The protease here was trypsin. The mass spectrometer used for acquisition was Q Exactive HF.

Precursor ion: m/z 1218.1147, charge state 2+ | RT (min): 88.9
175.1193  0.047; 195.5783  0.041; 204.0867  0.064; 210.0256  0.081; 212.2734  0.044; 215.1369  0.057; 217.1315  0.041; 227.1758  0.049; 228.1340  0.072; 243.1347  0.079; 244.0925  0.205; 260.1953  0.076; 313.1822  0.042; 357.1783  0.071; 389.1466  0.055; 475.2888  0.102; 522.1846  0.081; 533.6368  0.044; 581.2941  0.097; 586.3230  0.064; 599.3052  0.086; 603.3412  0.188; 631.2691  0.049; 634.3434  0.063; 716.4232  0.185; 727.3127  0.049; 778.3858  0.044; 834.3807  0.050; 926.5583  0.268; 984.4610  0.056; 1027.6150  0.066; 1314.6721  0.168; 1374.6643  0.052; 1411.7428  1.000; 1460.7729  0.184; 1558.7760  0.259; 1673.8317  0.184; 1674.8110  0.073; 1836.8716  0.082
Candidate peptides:
1. ELLNEYDFPGDDTPIIQGSALK, probability 0.90
Modified residues: none
Formula: C109H167N25O38
Backbone bonds with an ion: 11 of 21
Precursor neutral mass: 2434.215 Da
Ions assigned: {"215.1369": "a2", "227.1758": "int LL", "228.1340": "int LN", "243.1347": "b2", "244.0925": "int NE", "260.1953": "y2", "475.2888": "y5", "581.2941": "b5-H2O", "586.3230": "y6-NH3", "599.3052": "b5", "603.3412": "y6", "716.4232": "y7", "926.5583": "y9", "1027.6150": "y10", "1314.6721": "y13", "1411.7428": "y14", "1673.8317": "y16", "1836.8716": "y17"}